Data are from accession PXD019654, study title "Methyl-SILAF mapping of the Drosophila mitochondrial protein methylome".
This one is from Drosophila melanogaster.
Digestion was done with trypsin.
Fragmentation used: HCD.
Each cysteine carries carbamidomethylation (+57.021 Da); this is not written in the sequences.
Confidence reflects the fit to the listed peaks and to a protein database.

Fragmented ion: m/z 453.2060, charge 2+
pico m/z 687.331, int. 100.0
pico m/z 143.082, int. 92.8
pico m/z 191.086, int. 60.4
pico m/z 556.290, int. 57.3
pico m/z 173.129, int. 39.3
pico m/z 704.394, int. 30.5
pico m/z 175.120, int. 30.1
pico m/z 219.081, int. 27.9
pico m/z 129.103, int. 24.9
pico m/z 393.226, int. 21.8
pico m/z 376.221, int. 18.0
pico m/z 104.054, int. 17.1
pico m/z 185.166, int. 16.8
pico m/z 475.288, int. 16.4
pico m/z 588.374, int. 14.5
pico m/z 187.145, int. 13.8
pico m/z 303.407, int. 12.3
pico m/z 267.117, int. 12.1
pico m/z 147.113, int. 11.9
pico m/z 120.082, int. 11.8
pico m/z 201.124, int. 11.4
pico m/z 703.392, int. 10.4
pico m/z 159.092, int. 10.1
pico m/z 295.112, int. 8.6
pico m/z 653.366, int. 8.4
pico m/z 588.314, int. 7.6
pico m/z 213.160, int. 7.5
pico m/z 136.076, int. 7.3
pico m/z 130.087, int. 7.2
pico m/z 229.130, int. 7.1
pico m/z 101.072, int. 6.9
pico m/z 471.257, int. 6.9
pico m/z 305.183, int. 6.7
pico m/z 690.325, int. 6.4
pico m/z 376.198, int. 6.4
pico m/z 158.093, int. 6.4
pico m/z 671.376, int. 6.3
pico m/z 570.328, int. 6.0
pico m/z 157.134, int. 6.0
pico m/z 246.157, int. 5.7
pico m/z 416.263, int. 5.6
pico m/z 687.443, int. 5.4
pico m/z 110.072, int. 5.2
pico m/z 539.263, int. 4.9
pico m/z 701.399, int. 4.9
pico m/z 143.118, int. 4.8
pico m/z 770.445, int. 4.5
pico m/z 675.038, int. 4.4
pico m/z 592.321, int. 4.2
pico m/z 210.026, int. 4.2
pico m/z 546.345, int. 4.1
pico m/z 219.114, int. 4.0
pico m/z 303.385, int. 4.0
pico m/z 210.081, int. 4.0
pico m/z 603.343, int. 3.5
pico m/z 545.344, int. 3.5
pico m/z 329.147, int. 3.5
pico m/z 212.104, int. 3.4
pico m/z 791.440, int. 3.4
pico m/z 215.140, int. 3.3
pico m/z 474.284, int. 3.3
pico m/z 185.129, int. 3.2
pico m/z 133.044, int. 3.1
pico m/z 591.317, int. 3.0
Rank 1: SMMYFAR 99%
Share of listed intensity explained: 44%
Bond coverage: 5 of 6
Assignments: imm(M) at 104.05; imm(F) at 120.08; imm(Y) at 136.08; y1-NH3 at 158.09; y1 at 175.12; a2 at 191.09; b2 at 219.08; internal FA at 219.11; y2-NH3 at 229.13; y2 at 246.16; internal MY-CO at 267.12; internal MY at 295.11; y3-NH3 at 376.20; y3 at 393.23; y4-NH3 at 539.26; y4 at 556.29; y5 at 687.33